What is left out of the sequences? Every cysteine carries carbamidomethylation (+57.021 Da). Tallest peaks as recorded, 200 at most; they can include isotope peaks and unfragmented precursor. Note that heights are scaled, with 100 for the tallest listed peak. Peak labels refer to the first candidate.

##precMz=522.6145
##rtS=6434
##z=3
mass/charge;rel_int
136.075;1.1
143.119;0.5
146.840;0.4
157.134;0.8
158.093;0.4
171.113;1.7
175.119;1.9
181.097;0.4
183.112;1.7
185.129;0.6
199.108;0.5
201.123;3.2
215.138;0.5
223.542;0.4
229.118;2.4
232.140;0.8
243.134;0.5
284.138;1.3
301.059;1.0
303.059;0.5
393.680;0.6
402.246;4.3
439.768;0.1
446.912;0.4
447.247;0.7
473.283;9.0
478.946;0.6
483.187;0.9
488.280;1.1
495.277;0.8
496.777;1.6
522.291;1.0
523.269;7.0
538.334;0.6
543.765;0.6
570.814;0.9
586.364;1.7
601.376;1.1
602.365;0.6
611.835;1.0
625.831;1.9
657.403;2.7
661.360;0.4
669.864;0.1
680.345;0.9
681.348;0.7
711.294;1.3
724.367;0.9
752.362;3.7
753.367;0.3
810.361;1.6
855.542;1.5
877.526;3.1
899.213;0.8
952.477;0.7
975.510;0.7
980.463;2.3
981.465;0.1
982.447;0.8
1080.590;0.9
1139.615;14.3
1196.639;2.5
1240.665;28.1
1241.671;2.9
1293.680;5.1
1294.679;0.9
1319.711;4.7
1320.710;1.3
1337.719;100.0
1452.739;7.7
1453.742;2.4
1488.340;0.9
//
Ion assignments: 175.119 [y1 +R], 232.140 [y2 +G], 402.246 [y4 +GL], 473.283 [y5 +A], 586.364 [y6 +I], 657.403 [y7 +A], 855.542 [y9 +VV], 496.777 [y10++ +D[+21.9819]], 1139.615 [y11 +F], 1240.665 [y12 +T], 1337.719 [y13 +P], 1452.739 [y14 +D], 229.118 [b2 +ID], 711.294 [b6], 810.361 [b7 +V], 980.463 [b9 +VA], 158.093 [y1-NH3], 611.835 [y12-H2O++], 1319.711 [y13-H2O], 201.123 [a2], 952.477 [a9], 143.119 [int. VA-CO], 157.134 [int. AI-CO], 171.113 [int. VA], 181.097 [int. PT-H2O], 185.129 [int. AI], 199.108 [int. PT], 483.187 [int. PTFD[+21.9819]], 981.465 [b9 isotope], 1241.671 [y12 isotope], 1320.710 [y13-H2O isotope], 1453.742 [y14 isotope]
Sequence: IDPTFDVVAIAGLGR plus a sodium ion in place of a proton (+21.982 Da), site not determined (very likely, 90%)
Neutral mass: 1564.822 Da

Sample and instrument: Sample conditions: organism: Cuerna striata; material: spermatostyles (pooled from several males); extract: SDS-PAGE gel slice, in-gel tryptic digest; fraction: gel slice 4. The enzyme used for digestion was trypsin. MS instrument: Orbitrap Fusion Lumos.